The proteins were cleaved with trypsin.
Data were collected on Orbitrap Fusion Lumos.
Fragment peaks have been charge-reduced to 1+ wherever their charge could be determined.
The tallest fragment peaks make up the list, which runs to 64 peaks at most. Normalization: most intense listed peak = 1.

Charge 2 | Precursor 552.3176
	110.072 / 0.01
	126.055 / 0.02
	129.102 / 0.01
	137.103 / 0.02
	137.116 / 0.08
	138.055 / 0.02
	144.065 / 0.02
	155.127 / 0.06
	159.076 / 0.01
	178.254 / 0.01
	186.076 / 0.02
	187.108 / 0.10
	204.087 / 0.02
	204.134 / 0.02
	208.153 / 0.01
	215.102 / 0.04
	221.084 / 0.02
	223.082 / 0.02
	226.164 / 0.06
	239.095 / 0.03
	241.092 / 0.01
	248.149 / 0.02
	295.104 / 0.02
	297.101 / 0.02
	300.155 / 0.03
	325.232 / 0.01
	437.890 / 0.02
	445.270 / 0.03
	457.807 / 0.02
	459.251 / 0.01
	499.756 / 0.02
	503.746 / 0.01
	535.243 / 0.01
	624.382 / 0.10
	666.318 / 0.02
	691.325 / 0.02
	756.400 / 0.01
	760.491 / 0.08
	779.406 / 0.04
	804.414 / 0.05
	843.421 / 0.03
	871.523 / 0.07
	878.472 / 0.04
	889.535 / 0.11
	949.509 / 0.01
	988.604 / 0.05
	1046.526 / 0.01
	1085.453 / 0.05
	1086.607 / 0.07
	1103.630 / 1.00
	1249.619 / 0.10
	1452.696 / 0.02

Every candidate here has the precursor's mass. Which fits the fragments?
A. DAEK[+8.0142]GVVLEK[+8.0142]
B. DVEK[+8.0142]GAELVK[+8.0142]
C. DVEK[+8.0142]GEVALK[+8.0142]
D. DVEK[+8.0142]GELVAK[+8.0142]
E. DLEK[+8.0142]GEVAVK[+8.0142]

Answer: D, DVEK[+8.0142]GELVAK[+8.0142].

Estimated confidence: near certain
Ion assignments:
  137.116 y(1)-H2O+
  155.127 y(1)+
  187.108 a(2)+
  208.153 y(2)-H2O+
  215.102 b(2)+
  226.164 y(2)+
  300.155 int GEL
  325.232 y(3)+
  445.270 y(8)++
  624.382 y(6)+
  666.318 b(6)+
  760.491 y(7)+
  779.406 b(7)+
  871.523 y(8)-H2O+
  878.472 b(8)+
  889.535 y(8)+
  949.509 b(9)+
  988.604 y(9)+
  1103.630 prec+